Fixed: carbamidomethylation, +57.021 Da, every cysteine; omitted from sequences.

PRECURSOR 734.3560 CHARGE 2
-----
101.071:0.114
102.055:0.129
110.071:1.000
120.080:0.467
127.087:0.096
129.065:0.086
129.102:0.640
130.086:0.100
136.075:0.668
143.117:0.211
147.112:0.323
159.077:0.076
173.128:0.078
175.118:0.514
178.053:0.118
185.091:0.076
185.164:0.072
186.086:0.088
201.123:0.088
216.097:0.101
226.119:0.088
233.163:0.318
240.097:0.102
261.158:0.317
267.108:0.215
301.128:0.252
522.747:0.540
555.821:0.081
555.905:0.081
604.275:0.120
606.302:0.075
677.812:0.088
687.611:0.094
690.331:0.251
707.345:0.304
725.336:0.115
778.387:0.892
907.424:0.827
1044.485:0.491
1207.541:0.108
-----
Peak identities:
175.118	y1
606.302	y5
707.345	y6
778.387	y7
907.424	y8
1044.485	y9
522.747	y9(2+)
1207.541	y10
604.275	y10(2+)
677.812	y11(2+)
261.158	b2
690.331	b5
233.163	a2
725.336	precursor-18(2+)
267.108	HE internal
301.128	YH internal
102.055	Imm-E
110.071	Imm-H
120.080	Imm-F
136.075	Imm-Y
Proposed peptide: LFYHEATSCIAR [confident, 99%]
Modified residues: only the fixed ones
Calculated monoisotopic mass: 1466.6976 Da
Intensity explained: 74%
Backbone bonds with an ion: 8 of 11
From protein: Uncharacterized protein (PHATRDRAFT_43302, B7FRT1)
Protein positions: 354-365

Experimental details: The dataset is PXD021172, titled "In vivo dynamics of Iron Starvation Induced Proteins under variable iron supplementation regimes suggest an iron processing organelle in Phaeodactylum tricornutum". The sample under study is from Phaeodactylum tricornutum. Conditions of this sample: material: cells. Enzymatic digestion was performed using trypsin. MS used: Q Exactive Plus.